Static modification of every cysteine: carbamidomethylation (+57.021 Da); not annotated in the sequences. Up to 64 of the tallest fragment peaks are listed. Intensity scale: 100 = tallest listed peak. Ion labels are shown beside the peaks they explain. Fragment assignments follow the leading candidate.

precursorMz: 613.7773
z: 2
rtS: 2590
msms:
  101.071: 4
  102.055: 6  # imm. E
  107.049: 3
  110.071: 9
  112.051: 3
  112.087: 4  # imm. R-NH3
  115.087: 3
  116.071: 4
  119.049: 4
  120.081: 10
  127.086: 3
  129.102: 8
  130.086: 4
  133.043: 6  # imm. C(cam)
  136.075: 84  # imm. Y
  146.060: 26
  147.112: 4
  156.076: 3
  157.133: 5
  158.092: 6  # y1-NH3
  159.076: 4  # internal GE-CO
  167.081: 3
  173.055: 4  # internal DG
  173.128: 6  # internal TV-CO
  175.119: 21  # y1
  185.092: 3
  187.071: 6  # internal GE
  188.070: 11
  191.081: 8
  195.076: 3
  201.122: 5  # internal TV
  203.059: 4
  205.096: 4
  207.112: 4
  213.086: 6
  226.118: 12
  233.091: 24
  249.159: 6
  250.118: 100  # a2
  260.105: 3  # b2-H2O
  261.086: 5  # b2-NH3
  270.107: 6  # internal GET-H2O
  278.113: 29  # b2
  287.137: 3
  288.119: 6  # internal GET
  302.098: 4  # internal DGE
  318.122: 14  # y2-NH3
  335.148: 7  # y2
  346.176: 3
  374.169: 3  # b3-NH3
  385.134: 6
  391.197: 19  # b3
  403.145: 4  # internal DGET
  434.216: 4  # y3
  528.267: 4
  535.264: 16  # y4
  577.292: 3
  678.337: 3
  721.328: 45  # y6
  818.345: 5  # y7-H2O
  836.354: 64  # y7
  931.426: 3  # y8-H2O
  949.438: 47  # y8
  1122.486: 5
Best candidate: NYIDGETVCR
Estimated probability: 0.99
Mods: only the fixed ones
Chemical formula: C50H79N15O19S
Theoretical neutral mass: 1225.5397 Da
Explained intensity: 72%
Protein match: Calcium-transporting ATPase (bma-sca-1, A0A0I9R347)
Protein positions: 992-1001
Stretches of unproven order: N1-Y2, G5-E6

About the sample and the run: The sample derives from Brugia malayi. Sample details: material: microfilariae; time: microfilariae; treatment: PNGase F deglycosylation in 18O water; extract: total tryptic peptides (no enrichment). Digestion: trypsin. Measured on Q Exactive (HCD).